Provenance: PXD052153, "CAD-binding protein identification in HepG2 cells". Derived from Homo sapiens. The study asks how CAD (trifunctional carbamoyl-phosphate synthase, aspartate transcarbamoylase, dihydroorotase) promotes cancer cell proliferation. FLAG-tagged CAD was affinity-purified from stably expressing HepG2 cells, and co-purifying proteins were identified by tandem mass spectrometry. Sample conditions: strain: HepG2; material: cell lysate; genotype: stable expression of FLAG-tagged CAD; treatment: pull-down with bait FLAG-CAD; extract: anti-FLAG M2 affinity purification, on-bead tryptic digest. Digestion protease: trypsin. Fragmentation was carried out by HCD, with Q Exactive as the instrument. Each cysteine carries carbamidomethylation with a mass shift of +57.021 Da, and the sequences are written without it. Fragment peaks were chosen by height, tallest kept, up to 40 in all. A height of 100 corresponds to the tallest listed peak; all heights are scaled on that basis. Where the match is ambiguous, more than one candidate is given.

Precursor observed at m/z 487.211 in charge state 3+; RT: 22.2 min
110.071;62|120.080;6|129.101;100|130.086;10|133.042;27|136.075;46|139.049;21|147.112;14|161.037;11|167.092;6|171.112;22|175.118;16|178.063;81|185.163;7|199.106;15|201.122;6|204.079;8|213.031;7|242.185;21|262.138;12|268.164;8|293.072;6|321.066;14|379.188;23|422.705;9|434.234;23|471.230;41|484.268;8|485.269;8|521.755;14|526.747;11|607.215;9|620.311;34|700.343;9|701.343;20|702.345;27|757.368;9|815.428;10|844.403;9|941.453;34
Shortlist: {"CCPTPSHWSATR": "near certain, 99%"}
Formula: C60H90N20O19S2
Species: Homo sapiens
Specificity: one end was not made by the enzyme
Residues the ladder does not order: S9-T11
Annotated peaks: imm(H) at 110.07, a1 at 133.04, y1 at 175.12, a2 at 293.07, b2 at 321.07, y6++ at 379.19, y7++ at 422.71, y4 at 434.23, y8++ at 471.23, y9++ at 521.76, y5 at 620.31, y6 at 757.37, y7 at 844.40, y8 at 941.45